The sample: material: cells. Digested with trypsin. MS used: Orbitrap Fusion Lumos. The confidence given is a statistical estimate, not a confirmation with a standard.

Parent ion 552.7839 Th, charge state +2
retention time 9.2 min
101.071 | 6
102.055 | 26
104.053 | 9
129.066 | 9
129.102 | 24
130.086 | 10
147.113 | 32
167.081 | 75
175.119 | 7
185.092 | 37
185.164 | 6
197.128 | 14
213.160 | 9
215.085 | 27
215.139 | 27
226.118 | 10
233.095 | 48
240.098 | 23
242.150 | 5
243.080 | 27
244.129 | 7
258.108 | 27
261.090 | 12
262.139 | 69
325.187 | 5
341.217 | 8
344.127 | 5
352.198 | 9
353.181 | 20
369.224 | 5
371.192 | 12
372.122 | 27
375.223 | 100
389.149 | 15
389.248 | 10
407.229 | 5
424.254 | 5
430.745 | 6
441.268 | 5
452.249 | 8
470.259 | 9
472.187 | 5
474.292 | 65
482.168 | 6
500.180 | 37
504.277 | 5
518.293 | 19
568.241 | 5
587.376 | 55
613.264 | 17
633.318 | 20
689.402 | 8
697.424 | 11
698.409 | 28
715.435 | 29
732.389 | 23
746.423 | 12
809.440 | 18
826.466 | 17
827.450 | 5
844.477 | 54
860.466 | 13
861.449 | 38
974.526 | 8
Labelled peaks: imm(Q) (101.071) | a1 (102.055) | imm(M) (104.053) | y1-H2O (129.102) | y1-NH3 (130.086) | y1 (147.113) | int LV-CO (185.164) | int LV (213.160) | a2 (233.095) | int EQ-H2O (240.098) | int QL (242.150) | b2-H2O (243.080) | y2-H2O (244.129) | int EQ (258.108) | b2 (261.090) | y2 (262.139) | int QLV (341.217) | int EQL-H2O (353.181) | int EQL (371.192) | b3-H2O (372.122) | y3 (375.223) | int MEQ (389.149) | int LVLD (441.268) | int EQLV (470.259) | y4 (474.292) | b4-H2O (500.180) | y5 (587.376) | b5-H2O (613.264) | y6-H2O (697.424) | y6-NH3 (698.409) | y6 (715.435) | y7-H2O (826.466) | y7-NH3 (827.450) | y7 (844.477)
Peptide call: EMEQLVLDK 0.99
Modifications: none | Molecular formula: C47H81N11O17S | Theoretical neutral mass: 1103.5533 Da | Precursor error: -0.0 ppm | Share of listed intensity explained: 66% | Bonds covered: 7 of 8 | Observed mass: 1103.553 Da | Order not fixed by the main ion series: E1-M2